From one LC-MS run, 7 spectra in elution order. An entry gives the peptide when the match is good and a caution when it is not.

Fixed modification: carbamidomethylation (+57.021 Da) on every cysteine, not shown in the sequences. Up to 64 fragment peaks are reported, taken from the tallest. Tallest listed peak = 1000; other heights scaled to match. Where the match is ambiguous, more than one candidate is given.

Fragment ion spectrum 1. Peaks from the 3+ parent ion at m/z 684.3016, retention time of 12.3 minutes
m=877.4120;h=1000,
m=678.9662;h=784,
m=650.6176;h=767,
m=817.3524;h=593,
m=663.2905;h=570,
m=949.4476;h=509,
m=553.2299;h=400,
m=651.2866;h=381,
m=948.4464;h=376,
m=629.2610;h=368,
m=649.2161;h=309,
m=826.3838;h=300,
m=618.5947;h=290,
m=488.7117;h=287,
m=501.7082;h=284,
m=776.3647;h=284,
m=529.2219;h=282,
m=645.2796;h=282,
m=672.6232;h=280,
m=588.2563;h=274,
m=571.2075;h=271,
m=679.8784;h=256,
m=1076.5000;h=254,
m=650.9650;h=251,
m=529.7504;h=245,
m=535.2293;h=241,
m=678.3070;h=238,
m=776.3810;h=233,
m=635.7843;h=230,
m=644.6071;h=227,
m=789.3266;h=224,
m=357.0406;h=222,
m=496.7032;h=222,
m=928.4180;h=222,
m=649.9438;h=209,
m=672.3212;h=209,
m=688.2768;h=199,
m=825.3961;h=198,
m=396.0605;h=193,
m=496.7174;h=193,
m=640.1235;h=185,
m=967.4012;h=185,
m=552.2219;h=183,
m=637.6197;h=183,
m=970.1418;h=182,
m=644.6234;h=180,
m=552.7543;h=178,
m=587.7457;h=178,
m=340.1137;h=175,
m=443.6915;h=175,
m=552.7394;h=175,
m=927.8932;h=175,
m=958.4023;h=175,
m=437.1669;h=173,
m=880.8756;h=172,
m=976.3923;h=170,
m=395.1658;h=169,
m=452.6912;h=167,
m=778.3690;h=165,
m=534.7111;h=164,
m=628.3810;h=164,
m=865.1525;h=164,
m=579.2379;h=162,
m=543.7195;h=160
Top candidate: TPSDHHNWQATLQN(deam)ESGK
Chance of being right: 80%
Next best: something else, probability 20%
Ions assigned:
| m/z | ion |
|---|---|
| 395.1658 | b7^2 |
| 529.7504 | y10-H2O^2 |
| 535.2293 | y5 |
| 543.7195 | b9-NH3^2 |
| 552.2219 | b9^2 |
| 579.2379 | b10-NH3^2 |
| 587.7457 | b10^2 |
| 629.2610 | b11-H2O^2 |
| 645.2796 | y6-H2O |
| 663.2905 | y6 |
| 678.3070 | parent-H2O^3 |
| 688.2768 | internal PSDHHN |
| 776.3810 | y7 |
| 789.3266 | b7 |
| 817.3524 | y14-NH3^2 |
| 877.4120 | y8 |
| 880.8756 | b15^2 |
| 948.4464 | y9 |
| 1076.5000 | y10 |

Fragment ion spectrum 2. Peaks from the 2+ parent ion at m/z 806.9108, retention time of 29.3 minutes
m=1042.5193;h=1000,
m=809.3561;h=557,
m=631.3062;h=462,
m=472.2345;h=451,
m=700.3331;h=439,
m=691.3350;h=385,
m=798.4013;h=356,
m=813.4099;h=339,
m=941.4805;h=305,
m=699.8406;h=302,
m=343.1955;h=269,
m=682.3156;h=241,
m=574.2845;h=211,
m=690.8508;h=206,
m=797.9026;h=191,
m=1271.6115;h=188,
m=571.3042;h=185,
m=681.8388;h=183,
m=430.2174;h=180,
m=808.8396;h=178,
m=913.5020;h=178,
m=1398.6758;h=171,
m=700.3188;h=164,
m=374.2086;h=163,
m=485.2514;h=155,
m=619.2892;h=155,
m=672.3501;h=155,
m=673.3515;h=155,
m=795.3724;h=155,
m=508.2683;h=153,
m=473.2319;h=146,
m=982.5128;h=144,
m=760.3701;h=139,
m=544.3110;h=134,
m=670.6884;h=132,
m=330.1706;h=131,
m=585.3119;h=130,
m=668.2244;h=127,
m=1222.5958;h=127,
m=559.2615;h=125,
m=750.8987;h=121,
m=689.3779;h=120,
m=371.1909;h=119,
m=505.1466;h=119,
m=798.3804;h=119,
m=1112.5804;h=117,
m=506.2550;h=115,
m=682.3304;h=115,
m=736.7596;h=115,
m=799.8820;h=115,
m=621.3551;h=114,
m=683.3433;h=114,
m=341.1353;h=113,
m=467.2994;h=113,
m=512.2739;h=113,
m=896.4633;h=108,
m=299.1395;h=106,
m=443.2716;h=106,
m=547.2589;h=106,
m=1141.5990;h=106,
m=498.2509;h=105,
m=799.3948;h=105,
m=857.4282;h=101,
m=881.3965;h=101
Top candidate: TLQEVTQLS(-h2o)QEAQR
Chance of being right: 70%
Next best: TLQEVTQLSQE(-h2o)AQR, probability 20%
These differ only in where the modification sits.
Ions assigned (first sequence):
| m/z | ion |
|---|---|
| 343.1955 | b3 |
| 371.1909 | internal LQE |
| 374.2086 | y3 |
| 472.2345 | b4 |
| 485.2514 | y4-H2O |
| 571.3042 | b5 |
| 631.3062 | y5 |
| 672.3501 | b6 |
| 682.3304 | y6-H2O |
| 690.8508 | y12-H2O^2 |
| 691.3350 | y12-NH3^2 |
| 699.8406 | y12^2 |
| 700.3331 | y6 |
| 797.9026 | parent-H2O^2 |
| 798.4013 | parent-NH3^2 |
| 813.4099 | y7 |
| 896.4633 | b8-NH3 |
| 913.5020 | b8 |
| 941.4805 | y8 |
| 982.5128 | b9 |
| 1042.5193 | y9 |
| 1141.5990 | y10 |
| 1222.5958 | b11-NH3 |
| 1398.6758 | y12 |

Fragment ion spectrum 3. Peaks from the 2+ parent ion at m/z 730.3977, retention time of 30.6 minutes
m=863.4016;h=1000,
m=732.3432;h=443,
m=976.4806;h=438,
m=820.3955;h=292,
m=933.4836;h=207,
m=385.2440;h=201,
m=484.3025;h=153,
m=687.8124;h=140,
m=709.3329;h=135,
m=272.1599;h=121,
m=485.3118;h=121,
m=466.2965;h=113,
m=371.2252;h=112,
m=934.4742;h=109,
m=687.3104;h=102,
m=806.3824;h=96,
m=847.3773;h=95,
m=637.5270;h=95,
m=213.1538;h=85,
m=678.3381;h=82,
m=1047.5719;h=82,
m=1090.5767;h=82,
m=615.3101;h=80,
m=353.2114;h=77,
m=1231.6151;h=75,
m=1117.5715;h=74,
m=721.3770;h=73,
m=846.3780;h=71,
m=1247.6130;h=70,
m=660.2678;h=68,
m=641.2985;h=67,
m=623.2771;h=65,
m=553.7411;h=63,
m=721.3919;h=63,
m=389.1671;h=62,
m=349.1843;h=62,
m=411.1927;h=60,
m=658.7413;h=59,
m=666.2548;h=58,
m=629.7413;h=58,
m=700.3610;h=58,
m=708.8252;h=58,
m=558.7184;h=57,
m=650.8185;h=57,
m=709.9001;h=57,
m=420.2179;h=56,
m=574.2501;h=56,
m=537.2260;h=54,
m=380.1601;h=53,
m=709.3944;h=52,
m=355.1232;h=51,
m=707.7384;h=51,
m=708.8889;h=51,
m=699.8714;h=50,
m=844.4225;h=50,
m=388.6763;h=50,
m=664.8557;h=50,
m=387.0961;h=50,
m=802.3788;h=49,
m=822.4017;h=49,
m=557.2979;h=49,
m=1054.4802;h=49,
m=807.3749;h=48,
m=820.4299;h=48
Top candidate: LVSALIGEEK(carb)ETK
Chance of being right: 30%
Next best: LVSALIGEEKETK(carb), probability 10%; something else, probability 60%
These differ only in where the modification sits.
Ions assigned (first sequence):
| m/z | ion |
|---|---|
| 272.1599 | internal SAL |
| 353.2114 | b4-H2O |
| 371.2252 | b4 |
| 385.2440 | internal SALI |
| 466.2965 | b5-H2O |
| 615.3101 | y11-H2O^2 |
| 664.8557 | y12-H2O^2 |
| 721.3919 | parent-H2O^2 |
| 806.3824 | y6 |
| 846.3780 | y7-NH3 |
| 863.4016 | y7 |
| 976.4806 | y8 |

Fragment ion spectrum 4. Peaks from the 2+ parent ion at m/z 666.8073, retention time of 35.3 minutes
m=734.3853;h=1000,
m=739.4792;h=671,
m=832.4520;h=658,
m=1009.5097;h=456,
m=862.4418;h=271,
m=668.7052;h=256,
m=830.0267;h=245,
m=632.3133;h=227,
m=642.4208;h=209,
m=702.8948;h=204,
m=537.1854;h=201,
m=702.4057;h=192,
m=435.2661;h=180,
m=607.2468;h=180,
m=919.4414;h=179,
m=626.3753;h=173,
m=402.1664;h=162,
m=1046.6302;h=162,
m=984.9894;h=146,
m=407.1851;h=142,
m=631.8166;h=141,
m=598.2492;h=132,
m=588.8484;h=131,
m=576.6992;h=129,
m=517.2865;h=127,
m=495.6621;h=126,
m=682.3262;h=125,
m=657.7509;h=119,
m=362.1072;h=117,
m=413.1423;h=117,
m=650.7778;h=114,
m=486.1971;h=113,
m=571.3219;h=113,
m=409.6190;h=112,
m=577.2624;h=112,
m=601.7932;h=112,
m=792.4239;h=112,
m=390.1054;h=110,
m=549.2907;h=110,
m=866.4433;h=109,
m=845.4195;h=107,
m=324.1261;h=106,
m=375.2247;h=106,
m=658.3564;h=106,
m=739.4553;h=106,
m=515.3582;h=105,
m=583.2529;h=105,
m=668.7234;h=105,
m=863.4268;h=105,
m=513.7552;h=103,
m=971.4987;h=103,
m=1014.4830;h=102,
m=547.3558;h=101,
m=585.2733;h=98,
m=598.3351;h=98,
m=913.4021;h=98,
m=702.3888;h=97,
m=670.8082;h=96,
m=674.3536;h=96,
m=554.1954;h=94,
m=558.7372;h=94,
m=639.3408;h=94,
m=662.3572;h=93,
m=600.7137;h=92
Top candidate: YCFQGNQFLR
Chance of being right: 99%
Chemical formula: C60H85N17O16S
Precursor error: -6.0 ppm
Ions assigned:
| m/z | ion |
|---|---|
| 435.2661 | y3 |
| 585.2733 | y9^2 |
| 734.3853 | y6 |
| 845.4195 | y7-NH3 |
| 862.4418 | y7 |
| 1009.5097 | y8 |

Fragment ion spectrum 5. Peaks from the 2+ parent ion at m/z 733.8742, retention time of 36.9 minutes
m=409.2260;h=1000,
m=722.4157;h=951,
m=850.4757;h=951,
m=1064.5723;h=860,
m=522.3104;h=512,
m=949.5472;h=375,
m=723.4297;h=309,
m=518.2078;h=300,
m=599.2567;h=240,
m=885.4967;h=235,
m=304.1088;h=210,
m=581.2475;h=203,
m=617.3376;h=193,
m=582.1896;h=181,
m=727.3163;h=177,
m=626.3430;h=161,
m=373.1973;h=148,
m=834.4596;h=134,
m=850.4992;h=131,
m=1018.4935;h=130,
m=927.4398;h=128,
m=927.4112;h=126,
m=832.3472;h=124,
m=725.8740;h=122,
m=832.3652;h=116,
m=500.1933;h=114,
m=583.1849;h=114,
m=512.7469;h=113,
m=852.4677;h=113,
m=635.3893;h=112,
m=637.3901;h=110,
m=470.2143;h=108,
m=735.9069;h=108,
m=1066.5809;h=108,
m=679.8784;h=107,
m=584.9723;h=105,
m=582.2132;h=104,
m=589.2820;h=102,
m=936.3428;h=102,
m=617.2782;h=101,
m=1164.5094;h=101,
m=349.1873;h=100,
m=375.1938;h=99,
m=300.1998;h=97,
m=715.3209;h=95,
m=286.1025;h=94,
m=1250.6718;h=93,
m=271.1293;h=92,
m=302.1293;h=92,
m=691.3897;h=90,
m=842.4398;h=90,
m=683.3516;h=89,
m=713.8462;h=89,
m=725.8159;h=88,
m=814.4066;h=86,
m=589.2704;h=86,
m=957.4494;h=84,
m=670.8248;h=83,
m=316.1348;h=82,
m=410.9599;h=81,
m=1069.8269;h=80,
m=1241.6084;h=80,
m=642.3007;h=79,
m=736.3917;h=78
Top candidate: TDSVDVQSILPHR
Chance of being right: 99%
Chemical formula: C62H103N19O22
Precursor error: -12.7 ppm
Ions assigned:
| m/z | ion |
|---|---|
| 286.1025 | b3-H2O |
| 302.1293 | internal DSV |
| 304.1088 | b3 |
| 409.2260 | y3 |
| 500.1933 | b5-H2O |
| 518.2078 | b5 |
| 522.3104 | y4 |
| 599.2567 | b6-H2O |
| 617.2782 | b6 |
| 617.3376 | y11-NH3^2 |
| 635.3893 | y5 |
| 683.3516 | y12^2 |
| 722.4157 | y6 |
| 727.3163 | b7-H2O |
| 832.3652 | b8 |
| 850.4757 | y7 |
| 927.4398 | b9-H2O |
| 949.5472 | y8 |
| 1064.5723 | y9 |
| 1250.6718 | y11 |

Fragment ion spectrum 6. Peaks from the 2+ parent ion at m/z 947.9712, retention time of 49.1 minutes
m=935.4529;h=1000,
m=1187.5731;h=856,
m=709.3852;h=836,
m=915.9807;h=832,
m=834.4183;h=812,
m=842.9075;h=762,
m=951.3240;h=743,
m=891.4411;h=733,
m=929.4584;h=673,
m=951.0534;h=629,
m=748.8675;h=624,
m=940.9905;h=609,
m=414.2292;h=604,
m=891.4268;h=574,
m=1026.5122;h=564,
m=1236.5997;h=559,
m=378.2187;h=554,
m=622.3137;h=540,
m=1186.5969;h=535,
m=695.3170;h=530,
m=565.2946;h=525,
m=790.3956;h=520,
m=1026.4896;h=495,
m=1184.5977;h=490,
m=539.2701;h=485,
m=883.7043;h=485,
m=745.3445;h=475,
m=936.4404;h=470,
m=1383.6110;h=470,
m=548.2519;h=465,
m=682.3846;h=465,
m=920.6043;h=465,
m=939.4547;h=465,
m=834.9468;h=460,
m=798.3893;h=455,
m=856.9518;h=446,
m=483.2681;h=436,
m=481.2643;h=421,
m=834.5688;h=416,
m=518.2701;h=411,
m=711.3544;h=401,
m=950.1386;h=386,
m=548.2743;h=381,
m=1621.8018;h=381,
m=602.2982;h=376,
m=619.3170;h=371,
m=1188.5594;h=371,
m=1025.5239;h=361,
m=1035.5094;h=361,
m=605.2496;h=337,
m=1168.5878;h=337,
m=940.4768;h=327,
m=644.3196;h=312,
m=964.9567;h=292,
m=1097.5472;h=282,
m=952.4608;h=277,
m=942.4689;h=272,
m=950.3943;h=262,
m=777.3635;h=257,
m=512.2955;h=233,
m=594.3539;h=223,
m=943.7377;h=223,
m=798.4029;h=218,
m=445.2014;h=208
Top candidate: IVEGLM(ox)TTVHSYTATQK
Chance of being right: 70%
Next best: something else, probability 30%
Ions assigned:
| m/z | ion |
|---|---|
| 512.2955 | b5 |
| 711.3544 | y6 |
| 748.8675 | y13^2 |
| 798.4029 | y7 |
| 891.4411 | y16^2 |
| 915.9807 | parent-CH4SO^2 |
| 935.4529 | y8 |
| 939.4547 | parent-NH3^2 |
| 1097.5472 | b10 |
| 1184.5977 | b11 |
| 1236.5997 | y11 |

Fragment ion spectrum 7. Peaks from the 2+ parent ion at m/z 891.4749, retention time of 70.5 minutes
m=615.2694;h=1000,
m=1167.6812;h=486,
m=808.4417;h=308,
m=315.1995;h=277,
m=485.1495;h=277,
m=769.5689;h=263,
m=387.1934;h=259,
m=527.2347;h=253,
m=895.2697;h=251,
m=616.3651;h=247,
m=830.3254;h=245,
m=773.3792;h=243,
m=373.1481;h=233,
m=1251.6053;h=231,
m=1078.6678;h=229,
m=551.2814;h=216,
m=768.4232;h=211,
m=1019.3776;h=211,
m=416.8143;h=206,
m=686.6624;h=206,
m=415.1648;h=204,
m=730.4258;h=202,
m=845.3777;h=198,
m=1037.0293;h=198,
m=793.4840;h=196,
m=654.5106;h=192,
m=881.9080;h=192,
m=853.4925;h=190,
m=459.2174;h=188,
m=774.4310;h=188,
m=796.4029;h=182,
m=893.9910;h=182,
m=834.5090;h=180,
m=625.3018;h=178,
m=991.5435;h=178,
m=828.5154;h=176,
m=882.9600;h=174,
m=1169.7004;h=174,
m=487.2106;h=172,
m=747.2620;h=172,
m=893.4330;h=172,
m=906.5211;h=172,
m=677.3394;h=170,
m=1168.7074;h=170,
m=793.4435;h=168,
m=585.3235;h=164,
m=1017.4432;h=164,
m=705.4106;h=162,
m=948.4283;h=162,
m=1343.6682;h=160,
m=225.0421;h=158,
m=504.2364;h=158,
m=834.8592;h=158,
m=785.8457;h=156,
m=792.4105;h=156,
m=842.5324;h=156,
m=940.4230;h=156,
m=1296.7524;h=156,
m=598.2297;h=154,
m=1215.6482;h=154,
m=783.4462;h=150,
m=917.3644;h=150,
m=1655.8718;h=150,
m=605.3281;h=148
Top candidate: GNSGGIQ(deam)PDLLISLTAPK
Chance of being right: 25%
Next best: GN(deam)SGGIQPDLLISLTAPK, probability 25%; something else, probability 50%
These differ only in where the modification sits.
Ions assigned (first sequence):
| m/z | ion |
|---|---|
| 315.1995 | y3 |
| 373.1481 | b5 |
| 615.2694 | b7 |
| 616.3651 | y6 |
| 705.4106 | y13^2 |
| 842.5324 | y8 |
| 882.9600 | parent-NH3^2 |
| 940.4230 | b10 |
| 1167.6812 | y11 |
| 1296.7524 | y12 |

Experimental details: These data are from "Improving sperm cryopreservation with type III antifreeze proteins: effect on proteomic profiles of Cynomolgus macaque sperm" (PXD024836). Sample details: organism: Macaca fascicularis; material: sperm. Proteins were cut into peptides with trypsin. What were the spectra measured on? timsTOF Pro.